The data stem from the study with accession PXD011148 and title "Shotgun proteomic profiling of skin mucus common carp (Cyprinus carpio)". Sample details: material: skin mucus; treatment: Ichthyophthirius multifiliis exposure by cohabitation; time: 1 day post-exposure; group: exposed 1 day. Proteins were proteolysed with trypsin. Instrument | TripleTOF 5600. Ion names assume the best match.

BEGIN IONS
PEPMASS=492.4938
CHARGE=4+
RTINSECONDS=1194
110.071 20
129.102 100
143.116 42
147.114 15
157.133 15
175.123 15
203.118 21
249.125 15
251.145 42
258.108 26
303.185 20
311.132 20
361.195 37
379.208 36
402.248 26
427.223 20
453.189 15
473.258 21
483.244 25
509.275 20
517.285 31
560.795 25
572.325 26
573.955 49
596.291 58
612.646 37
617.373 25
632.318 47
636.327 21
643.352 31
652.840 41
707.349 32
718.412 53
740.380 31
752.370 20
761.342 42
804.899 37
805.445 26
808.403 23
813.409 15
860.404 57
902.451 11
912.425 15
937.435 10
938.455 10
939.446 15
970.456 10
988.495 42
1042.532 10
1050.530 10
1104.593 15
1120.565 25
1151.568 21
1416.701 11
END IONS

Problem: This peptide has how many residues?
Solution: Residue count: 16.

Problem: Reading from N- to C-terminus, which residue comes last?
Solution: R (arginine).

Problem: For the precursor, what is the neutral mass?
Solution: 1965.946 Da, i.e. (m/z − 1.00728) × 4.

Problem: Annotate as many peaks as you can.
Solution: y3 at 402.248, y6 at 761.342, y7 at 860.404, y8 at 988.495, y9 at 1151.568, y10³⁺ at 427.223, y12²⁺ at 740.380, y13²⁺ at 804.899, y15³⁺ at 612.646, a2 at 203.118

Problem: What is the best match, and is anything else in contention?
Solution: MVQEAEKYKVEDDVQR
Confidence: confident, 99%

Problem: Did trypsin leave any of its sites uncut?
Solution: No cut occurred after K7 and K9, so the count is 2.

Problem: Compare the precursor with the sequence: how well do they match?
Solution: m/z (calc) = 492.4939; error = -0.3 ppm.

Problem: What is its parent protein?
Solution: Heat shock cognate 71 kDa protein (LOC109097335, A0A8C1IA67), residues 527 to 542; it is shared, with other genes numbering 5.